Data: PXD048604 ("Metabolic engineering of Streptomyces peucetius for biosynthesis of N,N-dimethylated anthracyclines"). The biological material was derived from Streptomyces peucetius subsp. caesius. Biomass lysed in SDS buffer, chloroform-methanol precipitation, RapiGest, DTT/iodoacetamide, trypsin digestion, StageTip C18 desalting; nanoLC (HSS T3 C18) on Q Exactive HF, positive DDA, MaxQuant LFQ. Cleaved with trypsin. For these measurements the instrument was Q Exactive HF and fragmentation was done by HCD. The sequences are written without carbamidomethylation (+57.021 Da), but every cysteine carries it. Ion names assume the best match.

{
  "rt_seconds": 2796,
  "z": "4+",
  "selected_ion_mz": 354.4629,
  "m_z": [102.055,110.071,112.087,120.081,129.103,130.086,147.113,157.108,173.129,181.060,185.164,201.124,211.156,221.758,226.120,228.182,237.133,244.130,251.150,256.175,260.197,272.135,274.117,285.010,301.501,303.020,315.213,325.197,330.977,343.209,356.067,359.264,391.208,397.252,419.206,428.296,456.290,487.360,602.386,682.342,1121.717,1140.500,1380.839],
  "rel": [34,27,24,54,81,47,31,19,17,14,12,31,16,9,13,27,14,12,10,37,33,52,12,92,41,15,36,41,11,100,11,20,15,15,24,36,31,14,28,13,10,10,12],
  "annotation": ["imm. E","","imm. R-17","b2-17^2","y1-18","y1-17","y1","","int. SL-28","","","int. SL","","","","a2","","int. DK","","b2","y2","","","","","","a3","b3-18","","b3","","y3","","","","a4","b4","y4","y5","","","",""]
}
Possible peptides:
  RVSLEDLDKVLK, very strong
Chemical formula: C62H111N17O20
Calculated mass: 1413.8191 Da
Mass error: +2.4 ppm
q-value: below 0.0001
Observed mass: 1413.822 Da
Order not fixed by the main ion series: R1-V2, E5-L7